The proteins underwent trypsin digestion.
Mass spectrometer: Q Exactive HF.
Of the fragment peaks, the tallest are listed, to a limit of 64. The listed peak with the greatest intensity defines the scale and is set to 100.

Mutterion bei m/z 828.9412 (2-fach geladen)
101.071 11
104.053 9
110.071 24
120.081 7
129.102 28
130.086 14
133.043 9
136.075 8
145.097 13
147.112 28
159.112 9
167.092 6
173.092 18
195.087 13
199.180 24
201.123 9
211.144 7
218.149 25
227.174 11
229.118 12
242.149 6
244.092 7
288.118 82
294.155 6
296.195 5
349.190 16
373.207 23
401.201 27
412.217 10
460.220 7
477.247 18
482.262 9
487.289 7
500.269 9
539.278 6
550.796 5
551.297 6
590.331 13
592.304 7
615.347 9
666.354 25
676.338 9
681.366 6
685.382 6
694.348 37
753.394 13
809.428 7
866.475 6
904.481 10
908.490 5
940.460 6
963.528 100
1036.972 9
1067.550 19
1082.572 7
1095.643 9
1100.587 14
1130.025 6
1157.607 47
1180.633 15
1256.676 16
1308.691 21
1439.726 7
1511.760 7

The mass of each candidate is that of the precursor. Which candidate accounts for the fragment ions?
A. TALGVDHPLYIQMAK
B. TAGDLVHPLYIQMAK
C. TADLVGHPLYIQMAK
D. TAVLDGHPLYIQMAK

C
b and y ions matched: 18 for A, 18 for B, 23 for C and 20 for D.

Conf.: secure, 99%
Fragment assignments:
* 147.112 = y1
* 218.149 = y2
* 349.190 = y3
* 477.247 = y4
* 590.331 = y5
* 753.394 = y6
* 866.475 = y7
* 963.528 = y8
* 1100.587 = y9
* 550.796 = y9++
* 1157.607 = y10
* 1256.676 = y11
* 685.382 = y12++
* 173.092 = b2
* 288.118 = b3
* 401.201 = b4
* 500.269 = b5
* 694.348 = b7
* 904.481 = b9
* 1067.550 = b10
* 1180.633 = b11
* 1308.691 = b12
* 1439.726 = b13
* 129.102 = y1-H2O
* 130.086 = y1-NH3
* 201.123 = y2-NH3
* 460.220 = y4-NH3
* 539.278 = b6-H2O
* 676.338 = b7-H2O
* 145.097 = a2
* 373.207 = a4
* 666.354 = a7
* 167.092 = internal GH-CO
* 195.087 = internal GH
* 211.144 = internal PL
* 229.118 = internal DL
* 242.149 = internal IQ
* 294.155 = internal VGH
* 487.289 = internal PLYI
* 615.347 = internal PLYIQ
* 101.071 = immonium Q
* 104.053 = immonium M
* 110.071 = immonium H
* 136.075 = immonium Y
* 551.297 = y9++ 13C